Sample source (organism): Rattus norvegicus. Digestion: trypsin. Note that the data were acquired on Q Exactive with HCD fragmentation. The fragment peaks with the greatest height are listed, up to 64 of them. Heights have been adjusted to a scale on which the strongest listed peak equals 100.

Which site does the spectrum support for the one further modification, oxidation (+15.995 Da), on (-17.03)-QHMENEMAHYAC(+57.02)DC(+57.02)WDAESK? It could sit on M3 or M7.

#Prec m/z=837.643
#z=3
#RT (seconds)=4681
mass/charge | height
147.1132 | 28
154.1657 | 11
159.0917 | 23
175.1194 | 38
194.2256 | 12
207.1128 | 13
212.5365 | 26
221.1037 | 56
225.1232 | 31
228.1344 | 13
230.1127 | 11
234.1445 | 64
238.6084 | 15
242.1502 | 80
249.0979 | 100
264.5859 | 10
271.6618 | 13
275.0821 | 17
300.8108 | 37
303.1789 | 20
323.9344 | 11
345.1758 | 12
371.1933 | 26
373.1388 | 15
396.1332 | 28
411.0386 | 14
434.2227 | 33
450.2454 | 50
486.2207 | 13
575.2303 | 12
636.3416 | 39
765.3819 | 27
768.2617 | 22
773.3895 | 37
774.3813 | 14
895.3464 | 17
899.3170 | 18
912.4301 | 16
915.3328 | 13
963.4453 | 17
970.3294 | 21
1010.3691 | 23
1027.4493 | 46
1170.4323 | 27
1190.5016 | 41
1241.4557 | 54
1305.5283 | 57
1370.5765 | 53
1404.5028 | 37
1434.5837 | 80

The peptide is (-17.03)-QHM(+15.99)ENEMAHYAC(+57.02)DC(+57.02)WDAESK; the site is M3. The ion evidence from b3 at 396.1332 and b6 at 768.2617 matches a modified M3 and not a modification on M7.

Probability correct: 0.99
Fragment annotation: 147.1132 [y1] | 234.1445 [y2] | 434.2227 [y4] | 895.3464 [y7] | 1010.3691 [y8] | 1170.4323 [y9] | 1241.4557 [y10] | 1404.5028 [y11] | 249.0979 [b2] | 396.1332 [b3] | 768.2617 [b6] | 899.3170 [b7] | 970.3294 [b8] | 345.1758 [y3-H2O] | 221.1037 [a2] | 159.0917 [imm W]
Further peaks fit a co-eluting peptide: LQEDYDM(+15.99)ESVFQR (2+), giving 175.1194 [y1] | 242.1502 [b2] | 303.1789 [y2] | 371.1933 [b3] | 450.2454 [y3] | 486.2207 [b4] | 636.3416 [y5] | 1027.4493 [y8] | 1434.5837 [y11]